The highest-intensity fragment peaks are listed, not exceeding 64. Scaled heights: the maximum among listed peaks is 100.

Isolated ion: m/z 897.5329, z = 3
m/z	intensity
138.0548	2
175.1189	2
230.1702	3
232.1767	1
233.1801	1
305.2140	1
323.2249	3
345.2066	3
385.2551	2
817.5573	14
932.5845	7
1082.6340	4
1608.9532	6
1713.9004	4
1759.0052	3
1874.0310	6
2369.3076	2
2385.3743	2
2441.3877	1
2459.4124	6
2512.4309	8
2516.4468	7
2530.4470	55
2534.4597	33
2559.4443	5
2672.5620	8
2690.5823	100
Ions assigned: 175.1189 y1+ +R | 385.2551 y3+ +PI | 817.5573 y4+ +K(+304.21) | 932.5845 y5+ +D | 1608.9532 y8+ +EK(+304.21)D | 1082.6340 b4+ | 1759.0052 b7+ +EK(+304.21)D | 1874.0310 b8+ +D | 2385.3743 b10-H2O+ | 2690.5823 prec+ | 305.2140 cleaved tag
Suggested sequence: (+304.21)-TK(+304.21)EDEK(+304.21)DDK(+304.21)PIR
P(correct): 0.90
Modifications: a TMTpro tag on the N-terminus, a TMTpro tag on K2, a TMTpro tag on K6 and a TMTpro tag on K9 | Chemical formula: C93[13C]28H204N22[15N]8O36 | Calculated mass: 2689.5757 Da | From protein: 26S proteasome regulatory subunit 7 (Psmc2, Q63347) | Protein positions: 12-23 | Organism: Rattus norvegicus | Measured neutral mass: 2689.577 Da | Order taken from the database: T1-D4, E5-D7, P10-I11

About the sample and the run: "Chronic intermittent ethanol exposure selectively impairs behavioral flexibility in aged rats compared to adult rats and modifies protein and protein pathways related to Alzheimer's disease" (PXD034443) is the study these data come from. Species: Rattus norvegicus. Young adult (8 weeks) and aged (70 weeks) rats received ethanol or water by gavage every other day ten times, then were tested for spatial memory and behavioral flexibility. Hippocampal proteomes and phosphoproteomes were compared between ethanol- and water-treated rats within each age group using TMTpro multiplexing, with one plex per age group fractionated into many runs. Digested with trypsin. Tandem mass spectra were obtained on Q Exactive HF.